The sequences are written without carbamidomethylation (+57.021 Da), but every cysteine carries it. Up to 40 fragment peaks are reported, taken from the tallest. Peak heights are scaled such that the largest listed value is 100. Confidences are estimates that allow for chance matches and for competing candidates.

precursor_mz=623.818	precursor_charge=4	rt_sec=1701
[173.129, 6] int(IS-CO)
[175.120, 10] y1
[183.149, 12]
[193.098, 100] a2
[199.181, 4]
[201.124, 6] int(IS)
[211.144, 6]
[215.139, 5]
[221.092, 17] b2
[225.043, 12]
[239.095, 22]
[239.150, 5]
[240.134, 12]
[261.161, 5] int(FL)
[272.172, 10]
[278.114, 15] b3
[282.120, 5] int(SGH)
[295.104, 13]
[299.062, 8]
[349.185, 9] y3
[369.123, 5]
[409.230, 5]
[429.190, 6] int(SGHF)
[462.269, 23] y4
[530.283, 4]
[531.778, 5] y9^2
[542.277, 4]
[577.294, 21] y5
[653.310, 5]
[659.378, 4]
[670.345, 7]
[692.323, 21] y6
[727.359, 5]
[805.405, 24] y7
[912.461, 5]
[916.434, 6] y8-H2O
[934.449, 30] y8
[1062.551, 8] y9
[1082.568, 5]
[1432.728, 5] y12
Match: GYGLQSGHFLLEQKEIDDISSR - 99%
Calculated monoisotopic mass: 2491.2343 Da
Matched intensity: 67%
Backbone bonds with an ion: 11 of 21
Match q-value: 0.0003
Protein: Putative TonB-dependent siderophore receptor (NITMOv2_3447, A0A0K2GG49)
Taxon: Nitrospira moscoviensis

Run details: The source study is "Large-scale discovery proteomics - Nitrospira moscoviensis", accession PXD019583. The sample is from Nitrospira moscoviensis. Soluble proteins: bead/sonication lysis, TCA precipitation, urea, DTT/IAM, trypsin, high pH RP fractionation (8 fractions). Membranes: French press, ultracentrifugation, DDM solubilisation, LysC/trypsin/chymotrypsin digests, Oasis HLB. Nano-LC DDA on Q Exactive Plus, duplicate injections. Recorded for this sample: strain: M-1; genome: NZ_CP011801.1; material: cells; medium: NOB mineral salts medium with nitrite; setting: membrane bioreactor, steady state; extract: membrane protein fraction (DDM solubilised). The peptides come from proteins digested with trypsin.